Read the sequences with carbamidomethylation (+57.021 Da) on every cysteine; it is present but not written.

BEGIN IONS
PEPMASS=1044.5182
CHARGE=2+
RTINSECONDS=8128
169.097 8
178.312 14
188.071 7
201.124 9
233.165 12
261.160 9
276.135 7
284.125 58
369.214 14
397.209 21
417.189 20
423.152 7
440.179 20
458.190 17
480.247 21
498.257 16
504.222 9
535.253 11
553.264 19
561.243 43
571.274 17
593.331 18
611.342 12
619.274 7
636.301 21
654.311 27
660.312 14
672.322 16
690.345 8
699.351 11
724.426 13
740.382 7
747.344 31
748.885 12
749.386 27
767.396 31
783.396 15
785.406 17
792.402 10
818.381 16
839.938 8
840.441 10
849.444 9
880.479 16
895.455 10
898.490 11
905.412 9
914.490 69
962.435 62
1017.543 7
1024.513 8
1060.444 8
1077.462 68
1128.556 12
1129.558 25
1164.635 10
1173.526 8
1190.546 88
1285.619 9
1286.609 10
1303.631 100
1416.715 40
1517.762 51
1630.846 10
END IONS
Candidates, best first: {"SSPADITILLDGSASVGSHNF": 0.99}
Modifications: none
Calculated monoisotopic mass: 2087.0171 Da
Explained intensity: 68%
Protein match: Collagen alpha-1(VI) chain (COL6A1, P12109)
Location: 825-845
Species: Homo sapiens
Residues the ladder does not order: S1-D5, H19-F21
Peaks accounted for:
int PA: 169.097
int PAD: 284.125
int PADI: 397.209
y3: 417.189
b5-H2O: 440.179
b5: 458.190
int PADIT: 498.257
y4: 504.222
b6-H2O: 553.264
y5: 561.243
b6: 571.274
int PADITI: 611.342
b7-H2O: 654.311
y6: 660.312
b7: 672.322
y7: 747.344
b8-H2O: 767.396
b8: 785.406
y8: 818.381
b9-H2O: 880.479
b9: 898.490
y9: 905.412
y10: 962.435
y11-NH3: 1060.444
y11: 1077.462
y12-NH3: 1173.526
y12: 1190.546
y13-H2O: 1285.619
y13-NH3: 1286.609
y13: 1303.631
y14: 1416.715
y15: 1517.762
y16: 1630.846

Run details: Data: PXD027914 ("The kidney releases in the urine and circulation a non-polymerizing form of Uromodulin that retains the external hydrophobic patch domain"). Organism of origin: Homo sapiens. Recorded for this sample: method: Orbitrap Fusion Lumos, chymotrypsin digest, EThcD. Proteins were subjected to digestion with chymotrypsin. Fragment ions were generated by HCD.